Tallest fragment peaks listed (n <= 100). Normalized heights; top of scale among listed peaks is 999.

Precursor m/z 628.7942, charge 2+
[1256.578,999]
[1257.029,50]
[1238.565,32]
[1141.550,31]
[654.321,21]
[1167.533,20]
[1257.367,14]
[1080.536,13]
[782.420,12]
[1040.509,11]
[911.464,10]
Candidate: DTEEKSRSFSA
Est. probability: 90%
Elemental formula: C51H81N15O22; Mass error: +4.6 ppm; Intensity explained: 91%; Bond coverage: 6 of 10; From protein: Pro-glucagon (GCG, P01275); Species: Homo sapiens; Precursor neutral mass: 1255.574 Da; Order not fixed by the main ion series: S6-S10
Ion assignments:
654.32  y6
782.42  y7
911.46  y8
1040.51  y9
1141.55  y10
1167.53  b10
1256.58  parent

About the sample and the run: Organism of origin: Homo sapiens. Sample conditions: material: pancreatic islets; clinical group: non-diabetic donor; treatment: none (untreated); extract: HLA class I-bound peptides (W6/32 immunoprecipitation). The analysis was done without digesting the sample with a protease. Recorded on timsTOF SCP.